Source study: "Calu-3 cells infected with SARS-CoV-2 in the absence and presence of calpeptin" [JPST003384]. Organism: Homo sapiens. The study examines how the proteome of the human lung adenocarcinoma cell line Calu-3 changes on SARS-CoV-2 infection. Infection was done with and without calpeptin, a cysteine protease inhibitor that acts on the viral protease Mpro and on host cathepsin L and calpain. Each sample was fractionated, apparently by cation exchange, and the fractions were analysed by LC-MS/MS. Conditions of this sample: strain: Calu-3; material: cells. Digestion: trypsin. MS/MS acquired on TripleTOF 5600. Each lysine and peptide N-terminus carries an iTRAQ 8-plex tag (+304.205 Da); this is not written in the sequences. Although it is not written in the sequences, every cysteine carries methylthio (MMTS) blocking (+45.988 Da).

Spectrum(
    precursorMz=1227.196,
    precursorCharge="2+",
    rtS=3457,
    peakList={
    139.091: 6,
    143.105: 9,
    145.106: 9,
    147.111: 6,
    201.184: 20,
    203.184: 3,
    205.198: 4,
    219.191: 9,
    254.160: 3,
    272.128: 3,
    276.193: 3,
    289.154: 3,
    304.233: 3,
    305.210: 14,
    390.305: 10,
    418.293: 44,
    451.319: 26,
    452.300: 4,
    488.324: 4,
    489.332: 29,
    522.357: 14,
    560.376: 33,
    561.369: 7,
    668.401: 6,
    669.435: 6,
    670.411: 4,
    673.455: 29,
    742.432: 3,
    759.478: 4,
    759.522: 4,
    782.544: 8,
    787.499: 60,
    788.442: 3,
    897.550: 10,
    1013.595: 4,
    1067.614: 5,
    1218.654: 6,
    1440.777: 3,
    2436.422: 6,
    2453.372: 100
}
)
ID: LAALNPESNTAGLDIFAK (99%)
Elemental formula: C96[13C]14H181N27[15N]2O33 | Calculated monoisotopic mass: 2452.3787 Da | Intensity explained: 51% | Cleavages seen: 10 of 17 | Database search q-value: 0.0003 | Source protein: Chloride intracellular channel protein 1 (CLIC1, O00299) | Protein positions: 96-113 | Residues whose order the peaks leave open: P6-E7, S8-L13, D14-I15
Explained peaks: b5 = 787.50; b1 = 418.29; b3 = 560.38; b2 = 489.33; b4 = 673.46; y1 = 451.32; y2 = 522.36; a1 = 390.31; y5 = 897.55; y3 = 669.44; b7 = 1013.60; y11 = 1440.78